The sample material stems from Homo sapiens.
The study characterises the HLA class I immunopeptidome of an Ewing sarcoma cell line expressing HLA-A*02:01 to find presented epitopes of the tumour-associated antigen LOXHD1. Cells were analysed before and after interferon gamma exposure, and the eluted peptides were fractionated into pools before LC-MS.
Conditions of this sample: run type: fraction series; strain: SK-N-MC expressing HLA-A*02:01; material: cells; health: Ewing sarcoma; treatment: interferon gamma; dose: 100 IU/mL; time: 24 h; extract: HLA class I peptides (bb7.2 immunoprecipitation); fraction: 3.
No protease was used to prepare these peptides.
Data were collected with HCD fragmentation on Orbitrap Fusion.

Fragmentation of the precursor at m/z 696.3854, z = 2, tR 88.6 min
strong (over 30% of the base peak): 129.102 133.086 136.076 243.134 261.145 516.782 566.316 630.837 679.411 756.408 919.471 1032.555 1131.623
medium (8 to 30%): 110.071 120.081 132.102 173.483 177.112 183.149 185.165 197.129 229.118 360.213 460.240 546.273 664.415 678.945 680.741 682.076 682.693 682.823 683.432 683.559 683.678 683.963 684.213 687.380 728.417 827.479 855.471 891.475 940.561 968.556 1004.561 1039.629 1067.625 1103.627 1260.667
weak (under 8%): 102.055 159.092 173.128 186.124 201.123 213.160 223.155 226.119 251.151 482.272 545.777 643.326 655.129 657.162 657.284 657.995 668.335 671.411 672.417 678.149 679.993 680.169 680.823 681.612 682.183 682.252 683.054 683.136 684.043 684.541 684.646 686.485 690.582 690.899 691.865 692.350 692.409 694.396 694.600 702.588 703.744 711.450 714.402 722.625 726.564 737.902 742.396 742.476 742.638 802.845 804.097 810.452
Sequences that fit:
1. RLM(+15.99)EPIYLVEI, probability 99%
Mods: oxidation on M3; Chemical formula: C64H106N14O18S; Calculated monoisotopic mass: 1390.7530 Da; Explained intensity: 56%; Bonds covered: 7 of 10; Protein match: Elongation factor 2 (EEF2, P13639); Location: 739-749; Protein's organism: Homo sapiens; Observed mass: 1390.756 Da; Order taken from the database: R1-E4
Annotated peaks: {"Imm-E": 102.055, "y1": 132.102, "Imm-Y": 136.076, "internal-LV-CO": 185.165, "internal-VE-CO": 201.123, "internal-LV": 213.160, "internal-VE": 229.118, "y2-H2O": 243.134, "y2": 261.145, "y3": 360.213, "b7++": 460.240, "b4-CH4SO": 482.272, "b8++": 516.782, "b4": 546.273, "b9++": 566.316, "b10++": 630.837, "b5": 643.326, "parent-H2O++": 687.380, "b6-CH4SO": 692.409, "a6": 728.417, "b6": 756.408, "b7-CH4SO": 855.471, "a7": 891.475, "b7": 919.471, "b8-CH4SO": 968.556, "a8": 1004.561, "b8": 1032.555, "b9-CH4SO": 1067.625, "a9": 1103.627, "b9": 1131.623, "b10": 1260.667}